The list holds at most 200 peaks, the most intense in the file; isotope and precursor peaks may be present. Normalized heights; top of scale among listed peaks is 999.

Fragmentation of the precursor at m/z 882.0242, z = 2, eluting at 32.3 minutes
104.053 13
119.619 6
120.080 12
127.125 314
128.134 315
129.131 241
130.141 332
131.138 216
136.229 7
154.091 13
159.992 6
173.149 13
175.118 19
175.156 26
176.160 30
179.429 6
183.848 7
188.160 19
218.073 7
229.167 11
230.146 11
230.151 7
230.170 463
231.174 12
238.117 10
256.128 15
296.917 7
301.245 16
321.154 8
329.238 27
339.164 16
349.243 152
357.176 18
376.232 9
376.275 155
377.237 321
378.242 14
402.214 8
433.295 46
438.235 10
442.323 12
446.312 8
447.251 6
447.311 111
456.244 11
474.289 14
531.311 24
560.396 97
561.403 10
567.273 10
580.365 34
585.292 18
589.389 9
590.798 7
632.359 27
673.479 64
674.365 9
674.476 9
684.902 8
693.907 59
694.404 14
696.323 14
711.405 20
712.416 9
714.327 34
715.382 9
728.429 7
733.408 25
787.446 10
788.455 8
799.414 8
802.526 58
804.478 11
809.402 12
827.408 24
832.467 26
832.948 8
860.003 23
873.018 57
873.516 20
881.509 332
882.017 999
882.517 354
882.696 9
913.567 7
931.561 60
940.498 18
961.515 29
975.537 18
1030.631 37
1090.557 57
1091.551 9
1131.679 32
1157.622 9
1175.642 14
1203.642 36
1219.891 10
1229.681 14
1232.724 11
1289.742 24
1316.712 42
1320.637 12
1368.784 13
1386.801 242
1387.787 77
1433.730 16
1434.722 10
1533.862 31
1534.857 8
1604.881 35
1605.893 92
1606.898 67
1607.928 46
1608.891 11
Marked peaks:
m/z 376.275: y1
m/z 447.311: y2
m/z 560.396: y3
m/z 673.479: y4
m/z 802.526: y5
m/z 931.561: y6
m/z 1030.631: y7
m/z 1131.679: y8
m/z 1232.724: y9
m/z 1289.742: y10
m/z 1386.801: y11
m/z 693.907: y11++
m/z 377.237: b1
m/z 474.289: b2
m/z 531.311: b3
m/z 632.359: b4
m/z 733.408: b5
m/z 832.467: b6
m/z 961.515: b7
m/z 1090.557: b8
m/z 1203.642: b9
m/z 1368.784: y11-H2O
m/z 684.902: y11-H2O++
m/z 349.243: a1
m/z 804.478: a6
m/z 1175.642: a9
m/z 873.018: p-H2O++
m/z 882.017: p++
m/z 238.117: internal-PGT-H2O
m/z 256.128: internal-PGT
m/z 357.176: internal-PGTT
m/z 456.244: internal-PGTTV
m/z 120.080: immonium F
m/z 230.170: tag ion
m/z 127.125: tag reporter
m/z 128.134: tag reporter
m/z 129.131: tag reporter
m/z 130.141: tag reporter
m/z 131.138: tag reporter
m/z 231.174: tag ion M+1
m/z 378.242: b1 M+1
m/z 561.403: y3 M+1
m/z 694.404: y11++ M+1
m/z 873.516: p-H2O++ M+1
m/z 882.517: p++ M+1
m/z 1091.551: b8 M+1
Top candidate: [+229.1629]-FPGTTVEEILAK[+229.1629] (prob. 99%)
Modified residues: a TMT 6/10/11-plex tag on the N-terminus and a TMT 6/10/11-plex tag on K12
Calculated mass: 1762.0282 Da
Bonds covered: 11 of 11
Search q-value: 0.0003
From protein: Tankyrase 1 binding protein 1 (TNKS1BP1, A0A8V1A0V8)
Residues: 196-207
Organism: Gallus gallus

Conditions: Sample from Gallus gallus. The protease used was trypsin. Fragmentation was carried out by HCD, with Q Exactive Plus as the instrument.